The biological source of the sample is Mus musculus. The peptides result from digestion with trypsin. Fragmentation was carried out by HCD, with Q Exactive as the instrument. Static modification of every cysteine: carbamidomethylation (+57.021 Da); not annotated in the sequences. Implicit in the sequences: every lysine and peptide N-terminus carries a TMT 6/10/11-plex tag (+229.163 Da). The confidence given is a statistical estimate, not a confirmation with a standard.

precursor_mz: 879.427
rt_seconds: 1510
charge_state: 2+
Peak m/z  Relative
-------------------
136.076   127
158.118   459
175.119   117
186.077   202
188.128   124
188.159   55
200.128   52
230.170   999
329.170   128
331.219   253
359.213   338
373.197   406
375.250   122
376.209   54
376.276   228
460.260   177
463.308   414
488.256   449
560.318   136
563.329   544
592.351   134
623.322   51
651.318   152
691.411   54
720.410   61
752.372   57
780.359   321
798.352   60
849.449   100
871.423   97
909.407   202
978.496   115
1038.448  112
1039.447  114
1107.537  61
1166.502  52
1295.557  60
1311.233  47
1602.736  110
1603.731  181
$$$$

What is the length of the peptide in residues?
The peptide is 10 residues long.

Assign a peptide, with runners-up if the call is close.
- EQ(deam)YEEEQESK - 99%

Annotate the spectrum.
[(136.076, "Y immonium"), (230.170, "intact tag"), (331.219, "a(1)"), (359.213, "b(1)"), (376.276, "y(1)"), (460.260, "a(2)"), (463.308, "y(2)"), (488.256, "b(2)"), (592.351, "y(3)"), (623.322, "a(3)"), (651.318, "b(3)"), (720.410, "y(4)"), (752.372, "a(4)"), (780.359, "b(4)"), (849.449, "y(5)"), (909.407, "b(5)"), (978.496, "y(6)"), (1038.448, "b(6)"), (1039.447, "b(6) isotope"), (1107.537, "y(7)"), (1166.502, "b(7)"), (1295.557, "b(8)")]

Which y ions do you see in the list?
y1, y2, y3, y4, y5, y6 and y7.

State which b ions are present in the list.
b1, b2, b3, b4, b5, b6, b7 and b8.

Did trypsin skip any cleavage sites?
Zero missed sites.

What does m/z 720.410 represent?
That's y(4) at m/z 720.410, in other words the last 4 residues (QESK), charge 1+.